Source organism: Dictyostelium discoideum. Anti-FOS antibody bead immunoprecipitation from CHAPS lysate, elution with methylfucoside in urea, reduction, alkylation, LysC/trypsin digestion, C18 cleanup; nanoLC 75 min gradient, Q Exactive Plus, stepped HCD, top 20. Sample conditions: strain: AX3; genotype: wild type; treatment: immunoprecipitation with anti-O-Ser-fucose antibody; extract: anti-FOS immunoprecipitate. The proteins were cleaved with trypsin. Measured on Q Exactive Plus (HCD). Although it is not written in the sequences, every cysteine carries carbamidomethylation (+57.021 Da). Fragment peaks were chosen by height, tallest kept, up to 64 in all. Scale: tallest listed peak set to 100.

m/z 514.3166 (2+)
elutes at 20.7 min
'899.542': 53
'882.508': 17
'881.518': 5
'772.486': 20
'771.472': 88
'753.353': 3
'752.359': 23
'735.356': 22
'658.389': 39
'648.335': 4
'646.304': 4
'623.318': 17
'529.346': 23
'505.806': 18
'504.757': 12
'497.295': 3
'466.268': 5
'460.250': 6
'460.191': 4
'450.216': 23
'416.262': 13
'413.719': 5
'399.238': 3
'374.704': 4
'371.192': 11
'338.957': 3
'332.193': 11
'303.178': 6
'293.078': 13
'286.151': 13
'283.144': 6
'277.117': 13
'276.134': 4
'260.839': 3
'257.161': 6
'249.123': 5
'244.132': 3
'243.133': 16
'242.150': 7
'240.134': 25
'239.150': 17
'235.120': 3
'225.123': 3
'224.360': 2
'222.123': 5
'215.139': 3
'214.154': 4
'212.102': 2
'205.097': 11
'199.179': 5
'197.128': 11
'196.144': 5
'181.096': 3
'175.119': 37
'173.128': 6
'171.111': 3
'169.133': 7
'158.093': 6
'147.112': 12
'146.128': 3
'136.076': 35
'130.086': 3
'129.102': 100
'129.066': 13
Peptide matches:
#1 KQIELIQR [confident]
Modifications: none | Mass error: +0.1 ppm | Cleavages seen: 6 of 7 | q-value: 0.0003 | Protein's organism: Dictyostelium discoideum | Order taken from the database: K1-Q2
Annotation: 158.093 y1-NH3, 175.119 y1, 214.154 internal QI-CO, 215.139 internal IE-CO, 225.123 internal IE-H2O, 239.150 b2-H2O, 240.134 b2-NH3, 242.150 internal QI, 243.133 internal IE, 257.161 b2, 286.151 y2-NH3, 303.178 y2, 371.192 internal QIE, 399.238 y3-NH3, 416.262 y3, 505.806 prec-NH3++, 529.346 y4, 658.389 y5, 771.472 y6, 881.518 y7-H2O, 882.508 y7-NH3